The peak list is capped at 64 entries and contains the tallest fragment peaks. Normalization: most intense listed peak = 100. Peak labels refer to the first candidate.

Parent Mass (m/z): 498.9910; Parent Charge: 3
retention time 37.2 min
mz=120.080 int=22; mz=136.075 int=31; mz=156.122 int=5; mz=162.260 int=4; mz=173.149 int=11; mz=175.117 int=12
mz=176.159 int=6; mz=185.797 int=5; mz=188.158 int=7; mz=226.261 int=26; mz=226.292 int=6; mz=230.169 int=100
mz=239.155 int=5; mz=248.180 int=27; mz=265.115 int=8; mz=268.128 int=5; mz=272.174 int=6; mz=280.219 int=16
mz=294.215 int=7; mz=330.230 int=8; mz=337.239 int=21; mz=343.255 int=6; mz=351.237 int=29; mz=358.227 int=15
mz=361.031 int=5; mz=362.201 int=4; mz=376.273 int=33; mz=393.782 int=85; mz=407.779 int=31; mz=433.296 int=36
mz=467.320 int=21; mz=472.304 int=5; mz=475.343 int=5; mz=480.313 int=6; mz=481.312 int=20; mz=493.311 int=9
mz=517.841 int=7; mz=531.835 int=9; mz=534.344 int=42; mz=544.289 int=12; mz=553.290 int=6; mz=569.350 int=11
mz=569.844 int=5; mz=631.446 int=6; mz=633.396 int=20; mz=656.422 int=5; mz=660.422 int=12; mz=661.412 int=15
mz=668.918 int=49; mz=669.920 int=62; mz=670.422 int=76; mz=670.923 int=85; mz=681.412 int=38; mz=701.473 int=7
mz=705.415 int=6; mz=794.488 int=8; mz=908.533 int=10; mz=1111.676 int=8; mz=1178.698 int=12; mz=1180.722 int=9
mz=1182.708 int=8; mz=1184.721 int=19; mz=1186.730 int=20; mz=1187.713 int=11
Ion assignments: imm F = 120.080, cleaved tag = 230.169, b1++ = 294.215, b2++ = 351.237, y1 = 376.273, b3++ = 407.779, y2 = 433.296, b4-H2O++ = 472.304, b4++ = 481.312, precursor-NH3+++ = 493.311, b5++ = 531.835, y3 = 534.344, y4 = 681.412, b2 = 701.473, y5 = 794.488, y6 = 908.533
Sequences that fit:
  [+229.1629]-K[+229.1629]NIFTGK[+229.1629] - 99%
Modifications: a TMT 6/10/11-plex tag on the N-terminus, a TMT 6/10/11-plex tag on K1 and a TMT 6/10/11-plex tag on K7 | Precursor error: -1.8 ppm | Share of listed intensity explained: 33% | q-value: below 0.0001 | Protein: Small ribosomal subunit protein mS31 (MRPS31, Q92665) | Protein positions: 248-254 | Taxon: Homo sapiens | Order not fixed by the main ion series: none

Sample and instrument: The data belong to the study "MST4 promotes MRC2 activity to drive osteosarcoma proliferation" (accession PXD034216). The analysed material came from Homo sapiens. Conditions of this sample: strain: SaOS-2; material: osteosarcoma cells; tmt mix: MST4 overexpression and empty vector control, three replicates each. The digestion used trypsin. Fragmentation was carried out by HCD, with Orbitrap Fusion as the instrument.